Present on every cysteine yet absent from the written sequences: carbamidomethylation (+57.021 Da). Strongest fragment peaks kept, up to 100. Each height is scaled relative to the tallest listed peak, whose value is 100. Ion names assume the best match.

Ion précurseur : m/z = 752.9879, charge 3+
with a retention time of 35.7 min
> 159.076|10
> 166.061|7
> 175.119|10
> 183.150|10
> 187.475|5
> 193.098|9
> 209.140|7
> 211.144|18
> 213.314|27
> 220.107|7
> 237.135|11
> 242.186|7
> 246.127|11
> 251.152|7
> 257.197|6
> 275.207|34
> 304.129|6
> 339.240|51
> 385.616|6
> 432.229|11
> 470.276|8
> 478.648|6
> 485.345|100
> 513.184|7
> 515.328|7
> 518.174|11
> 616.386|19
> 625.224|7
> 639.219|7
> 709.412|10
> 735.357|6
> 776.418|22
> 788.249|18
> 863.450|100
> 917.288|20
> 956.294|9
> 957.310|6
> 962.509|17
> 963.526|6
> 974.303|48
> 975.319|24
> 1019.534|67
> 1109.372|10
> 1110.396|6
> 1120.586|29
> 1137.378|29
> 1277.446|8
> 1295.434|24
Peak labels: y2 +KK (275.207), y4 +PL (485.345), y5 +M (616.386), y6 +C (776.418), y7 +S (863.450), y7^2 (432.229), y8 +V (962.509), y9 +G (1019.534), y10 +T (1120.586), y13^2 +EGY (735.357), b5 (513.184), b7 +CD (788.249), b8 +E (917.288), b9 +G (974.303), b10 +Y (1137.378), b12 +TG (1295.434), y2-H2O (257.197), b7-H2O^2 (385.616), b9-H2O (956.294), b9-H2O^2 (478.648), b12-H2O (1277.446), b12-H2O^2 (639.219), a10 (1109.372), internal GT (159.076), internal PL-CO (183.150), internal PL (211.144), internal LK (242.186), internal PLK (339.240), internal MPLK (470.276)
ID: GGTCHCDEGYTGVSCMPLKK, probability 0.99
Modifications: only the fixed ones; Chemical formula: C91H145N27O32S4; Theoretical neutral mass: 2255.9432 Da; Mass error: -0.6 ppm; Explained intensity: 79%; Bonds covered: 12 of 19; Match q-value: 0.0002; Stretches of unproven order: G1-H5, C6-D7, P17-L18

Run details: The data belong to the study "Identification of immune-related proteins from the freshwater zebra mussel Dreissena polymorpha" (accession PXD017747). Species of origin: Dreissena polymorpha. Hemolymph centrifuged into hemocytes (Tri-reagent extraction) and plasma (acetone precipitation); short SDS-PAGE migration, single band, trypsin digestion; nanoLC C18 90 min gradient, Q Exactive HF data-dependent Top20, spectral counting. Cleavage enzyme: trypsin. For these measurements the instrument was Q Exactive HF.